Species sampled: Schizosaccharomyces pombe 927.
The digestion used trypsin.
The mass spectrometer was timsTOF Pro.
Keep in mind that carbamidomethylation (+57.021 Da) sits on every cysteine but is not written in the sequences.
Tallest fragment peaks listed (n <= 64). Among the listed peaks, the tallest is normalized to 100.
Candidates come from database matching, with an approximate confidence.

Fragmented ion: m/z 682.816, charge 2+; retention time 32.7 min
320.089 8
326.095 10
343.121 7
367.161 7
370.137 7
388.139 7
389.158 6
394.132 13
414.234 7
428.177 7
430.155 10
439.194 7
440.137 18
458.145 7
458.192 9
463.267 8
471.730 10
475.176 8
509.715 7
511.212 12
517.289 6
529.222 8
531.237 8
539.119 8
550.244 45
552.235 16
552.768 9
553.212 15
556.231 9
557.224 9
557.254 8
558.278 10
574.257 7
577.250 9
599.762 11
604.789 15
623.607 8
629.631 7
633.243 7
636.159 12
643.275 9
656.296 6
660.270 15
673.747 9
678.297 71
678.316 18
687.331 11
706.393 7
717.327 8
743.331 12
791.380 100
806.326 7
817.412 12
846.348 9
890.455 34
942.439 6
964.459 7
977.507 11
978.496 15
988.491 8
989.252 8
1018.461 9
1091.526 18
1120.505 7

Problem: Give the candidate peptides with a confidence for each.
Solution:
* SGENSVIQSCQR (confidence 99%)

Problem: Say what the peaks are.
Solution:
550.244: y4
678.297: y5
791.380: y6
890.455: y7
1091.526: y9
388.139: b4
475.176: b5
574.257: b6
687.331: b7
370.137: b4-H2O
458.145: b5-NH3
556.231: b6-H2O
557.224: b6-NH3
414.234: internal NSVI

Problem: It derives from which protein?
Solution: Vesicle transport v-SNARE protein vti1 (vti1, P78768), residues 25 to 36.

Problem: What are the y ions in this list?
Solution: y4, y5, y6, y7 and y9.

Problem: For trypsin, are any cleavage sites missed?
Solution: No site was missed.